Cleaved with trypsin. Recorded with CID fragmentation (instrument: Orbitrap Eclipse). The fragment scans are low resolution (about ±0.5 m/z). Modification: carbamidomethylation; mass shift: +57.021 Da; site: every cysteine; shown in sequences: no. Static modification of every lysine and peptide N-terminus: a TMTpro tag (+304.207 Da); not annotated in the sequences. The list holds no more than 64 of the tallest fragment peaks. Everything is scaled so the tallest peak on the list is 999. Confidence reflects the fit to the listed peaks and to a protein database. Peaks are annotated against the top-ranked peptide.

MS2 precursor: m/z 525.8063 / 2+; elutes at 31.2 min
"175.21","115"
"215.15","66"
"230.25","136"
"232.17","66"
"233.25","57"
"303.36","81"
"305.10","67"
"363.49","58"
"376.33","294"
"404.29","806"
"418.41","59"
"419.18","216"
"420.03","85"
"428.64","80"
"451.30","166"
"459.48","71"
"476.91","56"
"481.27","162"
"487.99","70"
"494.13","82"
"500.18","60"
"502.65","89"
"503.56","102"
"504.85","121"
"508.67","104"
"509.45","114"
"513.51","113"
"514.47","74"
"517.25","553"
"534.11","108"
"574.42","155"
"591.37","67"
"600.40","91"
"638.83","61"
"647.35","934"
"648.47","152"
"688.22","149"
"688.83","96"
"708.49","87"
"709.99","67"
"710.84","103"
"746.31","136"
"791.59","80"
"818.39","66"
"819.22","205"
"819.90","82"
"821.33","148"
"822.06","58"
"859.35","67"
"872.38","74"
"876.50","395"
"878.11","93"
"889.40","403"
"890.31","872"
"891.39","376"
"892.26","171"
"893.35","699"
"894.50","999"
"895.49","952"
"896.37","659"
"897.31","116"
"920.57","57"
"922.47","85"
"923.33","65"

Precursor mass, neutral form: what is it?
Evaluating 2 × (m/z − 1.00728) gives 1049.598 Da.

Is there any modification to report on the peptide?
No, none to report.

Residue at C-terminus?
Arginine, i.e. R.

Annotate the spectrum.
175.21	y1 +R
232.17	y2 +G
534.11	y5 +GNM
647.35	y6 +I
404.29	b1 +V
574.42	b3 +IG
876.50	b6 +NMG
215.15	y2-17
376.33	a1
648.47	y6 13C

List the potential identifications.
1. VIGNMGR, probability 99%

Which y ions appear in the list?
y1, y2, y5 and y6.

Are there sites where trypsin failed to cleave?
No missed cleavages.

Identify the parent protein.
Apolipoprotein B-100 (Apob, E9Q414), residues 491 to 497.